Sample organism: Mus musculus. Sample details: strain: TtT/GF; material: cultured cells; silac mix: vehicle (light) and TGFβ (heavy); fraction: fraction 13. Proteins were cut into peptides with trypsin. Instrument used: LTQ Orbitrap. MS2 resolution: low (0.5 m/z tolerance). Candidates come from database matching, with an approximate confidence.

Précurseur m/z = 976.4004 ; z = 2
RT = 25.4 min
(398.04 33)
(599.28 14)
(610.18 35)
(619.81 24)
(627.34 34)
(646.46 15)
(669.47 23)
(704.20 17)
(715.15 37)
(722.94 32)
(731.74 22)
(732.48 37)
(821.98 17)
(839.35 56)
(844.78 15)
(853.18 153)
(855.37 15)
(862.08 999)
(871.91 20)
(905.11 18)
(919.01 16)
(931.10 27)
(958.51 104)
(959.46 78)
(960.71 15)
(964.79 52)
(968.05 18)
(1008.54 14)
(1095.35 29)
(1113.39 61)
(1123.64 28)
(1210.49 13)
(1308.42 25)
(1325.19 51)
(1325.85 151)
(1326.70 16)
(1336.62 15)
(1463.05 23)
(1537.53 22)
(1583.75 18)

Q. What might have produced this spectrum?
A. NDPYHPDHFNC(+57.02)ANC(+57.02)GK(+6.02), very strong, 99%

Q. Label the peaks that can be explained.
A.
862.08,y14^2
853.18,y14-H2O^2
1325.85,y11
958.51,b8-H2O
1113.39,y9
839.35,b7
715.15,y6
610.18,b5-NH3
627.34,b5
722.94,y12-H2O^2
1123.64,b9
1308.42,y11-NH3
731.74,y12^2
871.91,b14^2
1326.70,y11+i
1210.49,y10-H2O